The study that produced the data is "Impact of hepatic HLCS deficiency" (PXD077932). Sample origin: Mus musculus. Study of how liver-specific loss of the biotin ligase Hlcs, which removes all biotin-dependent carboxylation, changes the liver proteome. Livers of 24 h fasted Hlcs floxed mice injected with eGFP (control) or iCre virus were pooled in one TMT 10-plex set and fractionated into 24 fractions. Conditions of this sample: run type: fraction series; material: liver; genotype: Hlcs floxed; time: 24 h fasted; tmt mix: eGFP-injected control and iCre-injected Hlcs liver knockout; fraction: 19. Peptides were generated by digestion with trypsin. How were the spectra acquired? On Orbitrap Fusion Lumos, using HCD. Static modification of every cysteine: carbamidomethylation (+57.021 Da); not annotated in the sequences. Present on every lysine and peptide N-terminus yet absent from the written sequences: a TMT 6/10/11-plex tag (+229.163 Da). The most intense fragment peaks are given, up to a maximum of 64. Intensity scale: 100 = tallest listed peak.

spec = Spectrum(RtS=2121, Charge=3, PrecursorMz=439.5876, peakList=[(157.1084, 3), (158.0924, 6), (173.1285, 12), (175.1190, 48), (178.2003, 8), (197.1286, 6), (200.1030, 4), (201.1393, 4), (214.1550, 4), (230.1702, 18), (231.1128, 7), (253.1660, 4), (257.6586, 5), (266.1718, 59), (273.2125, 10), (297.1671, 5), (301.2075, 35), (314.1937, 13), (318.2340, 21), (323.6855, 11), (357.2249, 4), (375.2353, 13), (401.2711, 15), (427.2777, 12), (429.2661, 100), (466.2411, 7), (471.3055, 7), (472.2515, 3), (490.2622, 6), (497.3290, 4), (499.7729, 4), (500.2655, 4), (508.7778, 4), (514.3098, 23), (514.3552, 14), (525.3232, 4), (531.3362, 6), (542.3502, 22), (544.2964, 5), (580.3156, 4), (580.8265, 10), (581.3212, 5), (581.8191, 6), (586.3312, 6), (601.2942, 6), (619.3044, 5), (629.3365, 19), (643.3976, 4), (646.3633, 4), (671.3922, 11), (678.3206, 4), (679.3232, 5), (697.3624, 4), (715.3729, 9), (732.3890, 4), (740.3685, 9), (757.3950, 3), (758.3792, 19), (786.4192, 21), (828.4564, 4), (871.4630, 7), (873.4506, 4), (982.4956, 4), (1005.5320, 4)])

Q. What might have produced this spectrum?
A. AQIEDSLRR (confidence 99%)

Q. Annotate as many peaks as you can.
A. {"y1-H2O": 157.1084, "y1-NH3": 158.0924, "y1": 175.1190, "tag ion": 230.1702, "y4-NH3^2": 257.6586, "y4^2": 266.1718, "a1": 273.2125, "b1": 301.2075, "y2-NH3": 314.1937, "y5^2": 323.6855, "internal SLR": 357.2249, "a2": 401.2711, "y3-NH3": 427.2777, "b2": 429.2661, "internal DSLR": 472.2515, "y8-H2O^2": 499.7729, "y8-NH3^2": 500.2655, "y8^2": 508.7778, "y4-NH3": 514.3098, "a3": 514.3552, "b3-NH3": 525.3232, "y4": 531.3362, "b3": 542.3502, "y5-NH3": 629.3365, "a4": 643.3976, "y5": 646.3633, "b4": 671.3922, "y6-H2O": 757.3950, "y6-NH3": 758.3792, "b5": 786.4192, "y7-NH3": 871.4630, "b6": 873.4506}

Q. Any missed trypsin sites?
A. 1 altogether: after R8.